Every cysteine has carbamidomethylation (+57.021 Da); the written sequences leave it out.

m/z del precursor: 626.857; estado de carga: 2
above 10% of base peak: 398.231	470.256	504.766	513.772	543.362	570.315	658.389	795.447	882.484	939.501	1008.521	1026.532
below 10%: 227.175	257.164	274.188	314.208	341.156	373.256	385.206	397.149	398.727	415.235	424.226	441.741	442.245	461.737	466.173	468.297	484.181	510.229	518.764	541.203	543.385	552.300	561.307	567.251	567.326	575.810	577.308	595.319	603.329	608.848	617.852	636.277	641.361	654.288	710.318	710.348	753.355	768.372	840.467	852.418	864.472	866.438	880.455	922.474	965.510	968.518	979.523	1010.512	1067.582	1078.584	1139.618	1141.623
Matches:
#1 IISGSHDGLVVR 99%
Mods: none
Chemical formula: C54H93N17O17
Neutral mass: 1251.699 Da
Marked peaks:
- y2 +VR, 274.19
- y3 +V, 373.26
- y5 +GL, 543.36
- y6 +D, 658.39
- y7 +H, 795.45
- y7 2+, 398.23
- y8 +S, 882.48
- y8 2+, 441.74
- y9 +G, 939.50
- y9 2+, 470.26
- y10 +S, 1026.53
- y10 2+, 513.77
- y11 +I, 1139.62
- y11 2+, 570.32
- b2 +II, 227.18
- b3 +S, 314.21
- b6 +GSH, 595.32
- b7 +D, 710.35
- b9 +GL, 880.46
- b10 +V, 979.52
- b11 +V, 1078.58
- y2-NH3, 257.16
- y6-NH3, 641.36
- y8-H2O, 864.47
- y9-NH3, 922.47
- y9-NH3 2+, 461.74
- y10-H2O, 1008.52
- y10-H2O 2+, 504.77
- y11-H2O 2+, 561.31
- b6-H2O, 577.31
- a6, 567.33
- precursor-H2O 2+, 617.85
- int(DGLV), 385.21
- int(GSHD), 397.15
- y8 2+ 13C, 442.25

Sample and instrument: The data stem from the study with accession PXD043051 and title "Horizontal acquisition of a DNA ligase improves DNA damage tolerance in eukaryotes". Origin (species): Adineta vaga. Sample details: material: whole animal soluble protein extract. Proteins were subjected to digestion with trypsin. Which instrument? timsTOF Pro.